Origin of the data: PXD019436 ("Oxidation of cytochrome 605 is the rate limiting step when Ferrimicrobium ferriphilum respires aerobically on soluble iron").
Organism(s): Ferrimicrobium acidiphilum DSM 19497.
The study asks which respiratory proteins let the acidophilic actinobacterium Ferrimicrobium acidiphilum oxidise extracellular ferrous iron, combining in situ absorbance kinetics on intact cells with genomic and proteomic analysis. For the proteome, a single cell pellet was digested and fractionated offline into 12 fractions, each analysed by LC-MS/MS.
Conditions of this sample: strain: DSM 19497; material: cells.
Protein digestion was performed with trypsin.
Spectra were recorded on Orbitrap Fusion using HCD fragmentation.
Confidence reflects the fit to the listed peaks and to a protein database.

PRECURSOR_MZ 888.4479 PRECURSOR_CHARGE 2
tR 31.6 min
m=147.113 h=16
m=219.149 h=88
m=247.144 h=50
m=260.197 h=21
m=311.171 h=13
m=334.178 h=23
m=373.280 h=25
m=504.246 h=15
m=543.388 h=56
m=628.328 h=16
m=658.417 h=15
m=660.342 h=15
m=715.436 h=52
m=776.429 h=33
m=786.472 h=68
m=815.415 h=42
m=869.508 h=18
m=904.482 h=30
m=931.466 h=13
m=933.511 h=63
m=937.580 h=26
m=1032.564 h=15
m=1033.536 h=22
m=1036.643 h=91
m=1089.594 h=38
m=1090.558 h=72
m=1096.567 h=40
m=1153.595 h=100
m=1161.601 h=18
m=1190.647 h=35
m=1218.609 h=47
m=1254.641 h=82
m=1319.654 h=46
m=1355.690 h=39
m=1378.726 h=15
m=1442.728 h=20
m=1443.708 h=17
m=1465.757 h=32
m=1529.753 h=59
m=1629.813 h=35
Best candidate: FVSSTTGYM[+15.9949]AGN[+0.9840]GIILK
Assignment confidence: 99%
Modified residues: oxidation on M9 and deamidation on N12
Precursor mass error: +0.1 ppm
Matched intensity: 64%
Organism: Ferrimicrobium acidiphilum
Stretches of unproven order: F1-V2, G13-I14
Fragment ions:
147.11 y1+
219.15 a2+
247.14 b2+
260.20 y2+
334.18 b3+
373.28 y3+
504.25 b5-H2O+
543.39 y5+
658.42 y6+
715.44 y7+
786.47 y8+
869.51 y9-CH4SO+
933.51 y9+
1089.59 y11-CH4SO+
1096.57 y10+
1153.60 y11+
1190.65 y12-CH4SO+
1254.64 y12+
1355.69 y13+
1378.73 y14-CH4SO+
1442.73 y14+
1465.76 y15-CH4SO+
1529.75 y15+